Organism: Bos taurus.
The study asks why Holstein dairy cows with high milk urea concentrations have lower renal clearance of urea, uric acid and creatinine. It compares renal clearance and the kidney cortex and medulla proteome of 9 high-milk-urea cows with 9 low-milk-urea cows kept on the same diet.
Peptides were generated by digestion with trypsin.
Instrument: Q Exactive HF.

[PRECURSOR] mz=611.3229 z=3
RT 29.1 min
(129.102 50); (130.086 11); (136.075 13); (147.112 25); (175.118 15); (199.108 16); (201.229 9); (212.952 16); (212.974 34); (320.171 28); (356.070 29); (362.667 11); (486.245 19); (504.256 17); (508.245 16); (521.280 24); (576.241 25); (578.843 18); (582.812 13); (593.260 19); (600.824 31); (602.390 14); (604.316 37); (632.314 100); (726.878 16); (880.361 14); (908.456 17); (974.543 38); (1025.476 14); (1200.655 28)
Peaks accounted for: 147.112 [y1] | 602.390 [y5] | 974.543 [y9] | 1200.655 [y11] | 600.824 [y11^2] | 320.171 [b2] | 504.256 [b4] | 632.314 [b5] | 129.102 [y1-H2O] | 130.086 [y1-NH3] | 486.245 [b4-H2O] | 604.316 [a5] | 136.075 [immonium Y]
Putative IDs:
* RYPSQPEGDTVDLVKK | 90%
Mods: none; Molecular formula: C80H130N22O27; Theoretical neutral mass: 1830.9476 Da; Matched intensity: 57%; Backbone bonds with an ion: 6 of 15; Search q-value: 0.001; Organism: Bos taurus; Residues whose order the peaks leave open: R1-Y2, P3-S4, P6-E7, G8-V11, D12-K15